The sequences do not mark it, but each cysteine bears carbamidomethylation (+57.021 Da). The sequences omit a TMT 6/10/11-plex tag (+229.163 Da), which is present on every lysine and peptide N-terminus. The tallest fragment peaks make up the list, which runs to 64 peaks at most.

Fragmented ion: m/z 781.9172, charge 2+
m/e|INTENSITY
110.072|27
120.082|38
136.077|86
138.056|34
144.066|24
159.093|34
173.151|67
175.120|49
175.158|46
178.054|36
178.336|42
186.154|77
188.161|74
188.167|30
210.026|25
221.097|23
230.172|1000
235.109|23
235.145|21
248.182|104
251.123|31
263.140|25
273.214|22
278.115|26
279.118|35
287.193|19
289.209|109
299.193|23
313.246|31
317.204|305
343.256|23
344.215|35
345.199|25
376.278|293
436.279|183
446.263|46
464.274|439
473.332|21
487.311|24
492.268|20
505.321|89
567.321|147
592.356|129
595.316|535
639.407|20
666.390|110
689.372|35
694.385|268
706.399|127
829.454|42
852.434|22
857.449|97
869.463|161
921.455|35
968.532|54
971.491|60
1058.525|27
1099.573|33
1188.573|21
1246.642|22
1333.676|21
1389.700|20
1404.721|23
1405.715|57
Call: SFMVYNSEK (high)
Modifications: only the fixed ones | Chemical formula: C65[13C]8H113N13[15N]2O20S | Share of listed intensity explained: 80% | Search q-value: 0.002 | Source protein: N(4)-(beta-N-acetylglucosaminyl)-L-asparaginase (AGA, P20933) | Organism: Homo sapiens | Measured neutral mass: 1561.820 Da | Termini: one end was not made by the enzyme | Residues the ladder does not order: none
Peak identities: imm. F (120.082); imm. Y (136.077); tag ion (230.172); int. VY-CO (235.145); int. FM-CO (251.123); int. VY (263.140); int. YN (278.115); int. FM (279.118); a1+ (289.209); b1+ (317.204); y1+ (376.278); a2+ (436.279); b2-H2O+ (446.263); b2+ (464.274); y2-H2O+ (487.311); y2+ (505.321); a3+ (567.321); y3+ (592.356); b3+ (595.316); a4+ (666.390); y4-NH3+ (689.372); b4+ (694.385); y4+ (706.399); a5+ (829.454); y5-NH3+ (852.434); b5+ (857.449); y5+ (869.463); y6+ (968.532); b6+ (971.491); b7+ (1058.525); y7+ (1099.573); y8+ (1246.642)

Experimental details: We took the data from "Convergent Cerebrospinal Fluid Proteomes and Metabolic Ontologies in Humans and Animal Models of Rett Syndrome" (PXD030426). Species listed for the study: Homo sapiens and Rattus norvegicus. The protein sample was treated with trypsin for digestion. The mass spectrometer used was Orbitrap Fusion Lumos, with HCD as the fragmentation method.